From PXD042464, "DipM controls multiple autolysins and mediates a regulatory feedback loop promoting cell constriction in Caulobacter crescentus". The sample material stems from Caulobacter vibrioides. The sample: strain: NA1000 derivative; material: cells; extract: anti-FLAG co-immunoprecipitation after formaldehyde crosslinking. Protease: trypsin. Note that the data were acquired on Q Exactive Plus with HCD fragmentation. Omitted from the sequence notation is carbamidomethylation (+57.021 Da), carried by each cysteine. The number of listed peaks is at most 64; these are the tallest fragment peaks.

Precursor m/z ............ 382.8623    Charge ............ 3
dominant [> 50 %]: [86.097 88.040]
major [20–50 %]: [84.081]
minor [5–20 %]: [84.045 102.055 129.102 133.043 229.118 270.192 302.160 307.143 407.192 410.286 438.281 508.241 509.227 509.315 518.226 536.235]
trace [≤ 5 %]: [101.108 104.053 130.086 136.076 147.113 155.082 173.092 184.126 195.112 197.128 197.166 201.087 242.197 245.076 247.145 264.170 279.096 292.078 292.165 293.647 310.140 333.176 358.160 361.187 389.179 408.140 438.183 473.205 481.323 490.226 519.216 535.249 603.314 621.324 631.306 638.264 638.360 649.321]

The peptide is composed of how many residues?
10 residues.

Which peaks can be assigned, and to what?
y1 = 147.11, y2 = 307.14, y3 = 438.18, y5 = 638.26, b2 = 270.19, b3^2 = 184.13, b4 = 438.28, b5 = 509.32, b6 = 638.36, y1-18 = 129.10, y1-17 = 130.09, a2 = 242.20, a4 = 410.29, a5 = 481.32, Imm-E-18 = 84.05, Imm-K-17 = 84.08, Imm-L/I = 86.10, Imm-K = 101.11, Imm-E = 102.06, Imm-M = 104.05, Imm-C(cam) = 133.04

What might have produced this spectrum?
RLPAAEAMCK
Confidence: 0.99